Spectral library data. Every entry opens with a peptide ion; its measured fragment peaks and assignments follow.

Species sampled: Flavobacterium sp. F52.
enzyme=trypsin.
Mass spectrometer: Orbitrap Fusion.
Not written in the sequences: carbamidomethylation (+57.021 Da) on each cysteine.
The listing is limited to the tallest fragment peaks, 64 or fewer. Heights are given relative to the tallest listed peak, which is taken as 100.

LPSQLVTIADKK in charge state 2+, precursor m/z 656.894
201.125	4	int(VT)
275.207	23	y2
295.145	5	?
298.176	5	b3
313.150	8	int(PSQ)
314.209	7	int(LVT)
373.222	13	?
385.244	9	int(VTIA)
390.233	6	y3
398.239	8	a4
398.242	7	?
401.201	4	int(TIAD)
408.221	5	b4-H2O
422.272	7	?
426.233	27	b4
428.245	4	?
461.269	14	y4
484.269	5	?
496.276	4	?
497.307	5	?
499.799	4	y9-NH3²⁺
501.800	6	?
508.309	5	y9²⁺
511.323	7	a5
514.287	5	?
519.326	53	?
525.304	14	int(PSQLV)
534.311	3	?
537.288	4	?
537.788	6	?
539.320	6	b5
551.825	10	y10²⁺
558.346	19	?
569.342	8	?
574.354	7	y5
586.818	9	?
591.346	11	y11-H2O²⁺
591.838	8	y11-NH3²⁺
600.350	100	y11²⁺
608.344	4	?
622.840	4	?
632.411	9	?
638.383	14	b6
647.886	14	precursor-H2O²⁺
675.401	36	y6
684.377	8	?
689.431	51	?
721.415	4	b7-H2O
739.429	6	b7
774.468	45	y7
802.514	43	?
813.411	14	?
852.517	5	b8
887.552	30	y8
913.547	6	?
926.497	20	?
931.558	38	?
1002.594	54	?
1015.611	5	y9
1038.577	4	b10
1073.563	13	?
1102.645	24	y10
1115.681	25	?
1199.706	4	y11
Conf.: very strong, 99%

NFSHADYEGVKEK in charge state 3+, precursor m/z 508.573
234.125	6	a2
258.145	7	y2-H2O
276.155	9	y2
280.674	6	y5²⁺
320.173	8	?
382.149	5	?
386.239	6	y3-H2O
387.217	6	y3-NH3
394.157	5	?
396.220	5	?
404.248	24	y3
411.160	7	int(SHAD)
414.232	10	int(EGVK)
418.860	5	?
467.883	7	?
468.215	8	?
470.557	9	y12³⁺
471.228	7	?
473.888	24	?
483.219	6	?
488.896	7	?
489.229	9	?
489.338	21	?
497.222	17	?
502.899	11	precursor-NH3³⁺
503.318	8	y4
503.598	9	?
515.230	6	?
519.758	6	y9²⁺
525.264	5	?
532.248	100	?
560.337	70	y5
568.218	7	?
588.285	30	y10²⁺
600.371	5	?
613.237	10	?
618.380	25	?
622.794	5	y11-H2O²⁺
623.297	6	y11-NH3²⁺
627.789	6	?
628.285	8	?
631.316	37	?
631.800	57	y11²⁺
636.794	8	?
638.215	11	?
655.246	9	b6-NH3
671.368	11	y6-H2O
672.271	17	b6
689.378	27	y6
699.355	7	?
701.321	9	?
703.272	7	?
705.332	26	y12²⁺
710.327	23	?
710.827	24	?
731.276	7	?
745.361	40	?
781.443	22	?
835.330	13	b7
852.443	10	y7
878.460	6	?
895.484	11	?
967.470	7	y8
1038.506	17	y9
Conf.: very strong, 99%